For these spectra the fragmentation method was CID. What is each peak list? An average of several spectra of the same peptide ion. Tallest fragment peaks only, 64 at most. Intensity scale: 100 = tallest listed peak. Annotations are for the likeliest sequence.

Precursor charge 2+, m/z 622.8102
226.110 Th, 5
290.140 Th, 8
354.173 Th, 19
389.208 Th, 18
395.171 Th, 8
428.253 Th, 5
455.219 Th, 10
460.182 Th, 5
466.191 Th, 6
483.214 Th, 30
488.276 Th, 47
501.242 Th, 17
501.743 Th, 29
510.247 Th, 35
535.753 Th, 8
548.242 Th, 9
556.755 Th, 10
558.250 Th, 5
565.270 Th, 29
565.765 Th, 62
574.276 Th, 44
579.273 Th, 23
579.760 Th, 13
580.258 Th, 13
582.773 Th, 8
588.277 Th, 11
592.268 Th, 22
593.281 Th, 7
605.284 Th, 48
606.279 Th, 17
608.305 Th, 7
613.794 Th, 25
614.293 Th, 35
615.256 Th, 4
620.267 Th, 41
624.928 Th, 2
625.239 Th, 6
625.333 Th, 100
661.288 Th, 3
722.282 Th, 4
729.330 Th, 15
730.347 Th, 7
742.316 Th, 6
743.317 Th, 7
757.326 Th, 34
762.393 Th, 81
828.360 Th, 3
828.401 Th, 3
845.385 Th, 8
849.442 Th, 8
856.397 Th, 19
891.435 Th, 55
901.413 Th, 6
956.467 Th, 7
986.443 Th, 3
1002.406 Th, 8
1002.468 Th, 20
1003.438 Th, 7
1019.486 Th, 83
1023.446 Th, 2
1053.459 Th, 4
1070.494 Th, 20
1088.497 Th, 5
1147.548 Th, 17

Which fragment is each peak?
y2 +DR 290.140, y3 +V 389.208, y4 +V 488.276, y5 +H 625.333, y6 +H 762.393, y7 +E 891.435, y8 +Q 1019.486, y8 2+ 510.247, y9 +Q 1147.548, y9 2+ 574.276, b2 +PQ 226.110, b3 +Q 354.173, b4 +E 483.214, b5 +H 620.267, b6 +H 757.326, b7 +V 856.397, b9 +VD 1070.494, b9 2+ 535.753, y5-NH3 608.305, y8-NH3 1002.468, y8-H2O 2+ 501.242, y8-NH3 2+ 501.743, y9-H2O 2+ 565.270, y9-NH3 2+ 565.765, b4-NH3 466.191, b9-NH3 1053.459, a4 455.219, a5 592.268, a6 729.330, a7 828.401, precursor-H2O 2+ 613.794, precursor-NH3 2+ 614.293, a5 isotope 593.281

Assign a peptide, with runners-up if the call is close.
PQQEHHVVDR - 99%

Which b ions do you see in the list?
b2, b3, b4, b5, b6, b7 and b9.

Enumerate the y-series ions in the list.
y2, y3, y4, y5, y6, y7, y8 and y9.

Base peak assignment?
The ion y5 accounts for m/z 625.333: the last 5 residues (HVVDR), charge 1+.